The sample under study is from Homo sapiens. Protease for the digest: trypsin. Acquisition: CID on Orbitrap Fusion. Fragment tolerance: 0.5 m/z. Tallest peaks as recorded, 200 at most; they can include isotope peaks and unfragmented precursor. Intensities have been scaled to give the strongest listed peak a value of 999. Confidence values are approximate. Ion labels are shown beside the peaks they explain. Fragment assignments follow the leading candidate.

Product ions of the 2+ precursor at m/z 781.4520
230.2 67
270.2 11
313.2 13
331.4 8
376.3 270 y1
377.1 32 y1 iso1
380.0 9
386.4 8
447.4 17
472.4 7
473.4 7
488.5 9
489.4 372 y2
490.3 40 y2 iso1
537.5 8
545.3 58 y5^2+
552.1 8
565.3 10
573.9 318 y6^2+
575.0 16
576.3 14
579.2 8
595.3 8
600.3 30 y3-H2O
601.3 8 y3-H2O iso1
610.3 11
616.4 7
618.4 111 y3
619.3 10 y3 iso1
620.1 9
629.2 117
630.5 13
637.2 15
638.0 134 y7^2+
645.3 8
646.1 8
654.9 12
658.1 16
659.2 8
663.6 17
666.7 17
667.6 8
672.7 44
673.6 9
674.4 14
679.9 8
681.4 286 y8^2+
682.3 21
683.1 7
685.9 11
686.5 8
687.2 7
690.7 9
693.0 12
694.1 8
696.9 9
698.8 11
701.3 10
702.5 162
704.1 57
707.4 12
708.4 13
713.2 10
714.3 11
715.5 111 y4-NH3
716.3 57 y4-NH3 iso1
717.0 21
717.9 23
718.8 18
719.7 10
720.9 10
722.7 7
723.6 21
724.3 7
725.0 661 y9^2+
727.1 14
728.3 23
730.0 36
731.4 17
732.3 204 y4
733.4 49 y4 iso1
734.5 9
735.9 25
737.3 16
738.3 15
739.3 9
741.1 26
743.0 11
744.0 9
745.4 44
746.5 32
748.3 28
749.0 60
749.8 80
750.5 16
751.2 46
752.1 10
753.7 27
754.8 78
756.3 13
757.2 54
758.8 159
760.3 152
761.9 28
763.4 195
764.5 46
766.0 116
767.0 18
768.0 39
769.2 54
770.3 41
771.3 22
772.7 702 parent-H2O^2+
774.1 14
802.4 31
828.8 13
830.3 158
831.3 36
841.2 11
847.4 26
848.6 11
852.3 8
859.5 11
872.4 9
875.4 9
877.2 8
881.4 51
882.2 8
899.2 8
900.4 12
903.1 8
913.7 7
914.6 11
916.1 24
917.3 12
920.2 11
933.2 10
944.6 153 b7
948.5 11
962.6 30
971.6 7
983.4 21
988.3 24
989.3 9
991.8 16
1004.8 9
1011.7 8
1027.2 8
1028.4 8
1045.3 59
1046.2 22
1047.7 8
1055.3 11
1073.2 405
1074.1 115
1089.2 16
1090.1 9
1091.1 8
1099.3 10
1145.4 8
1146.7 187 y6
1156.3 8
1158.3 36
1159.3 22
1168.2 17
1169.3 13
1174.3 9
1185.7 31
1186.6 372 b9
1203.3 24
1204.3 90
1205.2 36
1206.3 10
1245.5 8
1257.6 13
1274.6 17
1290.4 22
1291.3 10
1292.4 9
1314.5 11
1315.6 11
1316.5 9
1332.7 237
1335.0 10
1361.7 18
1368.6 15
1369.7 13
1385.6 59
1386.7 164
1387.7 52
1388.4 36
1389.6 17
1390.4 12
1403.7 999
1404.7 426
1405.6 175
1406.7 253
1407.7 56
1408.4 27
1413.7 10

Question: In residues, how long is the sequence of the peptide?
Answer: The peptide has 10 residues.

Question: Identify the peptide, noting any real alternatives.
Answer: (ac)-ASSQGK(tmt)NELK(tmt)
Match confidence: confident
Not ruled out: none

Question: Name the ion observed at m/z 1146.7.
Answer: mz=1146.7; ion=y6; description=the last 6 residues (GKNELK), charge 1+

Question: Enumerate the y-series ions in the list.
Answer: y1, y2, y3, y4, y5, y6, y7, y8 and y9.

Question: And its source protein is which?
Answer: PI-PLC X domain-containing protein 3 (PLCXD3, Q63HM9), residues 2 to 11.

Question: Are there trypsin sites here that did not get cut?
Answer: 1 skipped, after K6.